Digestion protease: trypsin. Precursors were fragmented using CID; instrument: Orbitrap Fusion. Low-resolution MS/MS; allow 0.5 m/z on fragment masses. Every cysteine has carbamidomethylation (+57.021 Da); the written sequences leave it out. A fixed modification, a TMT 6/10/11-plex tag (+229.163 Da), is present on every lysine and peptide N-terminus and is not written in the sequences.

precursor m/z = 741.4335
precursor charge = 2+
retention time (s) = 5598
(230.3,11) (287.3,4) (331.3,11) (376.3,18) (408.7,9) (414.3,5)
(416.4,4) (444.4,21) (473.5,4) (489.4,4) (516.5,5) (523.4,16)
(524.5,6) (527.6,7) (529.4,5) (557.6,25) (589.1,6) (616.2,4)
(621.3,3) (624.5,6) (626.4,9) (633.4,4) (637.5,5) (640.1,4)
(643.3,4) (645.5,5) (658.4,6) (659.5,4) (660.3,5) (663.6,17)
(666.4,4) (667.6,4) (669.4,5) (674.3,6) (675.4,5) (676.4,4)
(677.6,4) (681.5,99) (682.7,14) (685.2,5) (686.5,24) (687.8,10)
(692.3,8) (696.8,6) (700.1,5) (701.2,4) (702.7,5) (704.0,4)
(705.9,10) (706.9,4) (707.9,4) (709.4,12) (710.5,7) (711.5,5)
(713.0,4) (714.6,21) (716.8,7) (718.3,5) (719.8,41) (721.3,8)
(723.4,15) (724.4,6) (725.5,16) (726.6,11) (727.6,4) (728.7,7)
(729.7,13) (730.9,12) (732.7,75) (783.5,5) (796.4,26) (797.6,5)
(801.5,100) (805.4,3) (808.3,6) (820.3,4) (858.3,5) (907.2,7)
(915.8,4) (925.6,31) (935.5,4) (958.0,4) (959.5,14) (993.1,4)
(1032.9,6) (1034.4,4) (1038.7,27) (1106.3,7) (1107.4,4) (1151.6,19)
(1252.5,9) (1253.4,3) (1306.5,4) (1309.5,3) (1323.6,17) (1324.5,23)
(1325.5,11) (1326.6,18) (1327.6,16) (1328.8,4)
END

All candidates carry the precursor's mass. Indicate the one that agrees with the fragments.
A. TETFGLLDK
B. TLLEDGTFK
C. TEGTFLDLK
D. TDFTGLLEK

Candidate B, TLLEDGTFK. A count of matched b and y ions gives 5 for A, 16 for B, 6 for C and 4 for D.

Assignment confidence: 99%
Assignments: b1 (331.3), y1 (376.3), a2 (416.4), b2 (444.4), y2 (523.4), y2 M+1 (524.5), a3 (529.4), y3 (624.5), y4 (681.5), b4 (686.5), prec-H2O++ (732.7), b5-H2O (783.5), y5 (796.4), b5 (801.5), y6 (925.6), b7 (959.5), y7 (1038.7), y8 (1151.6)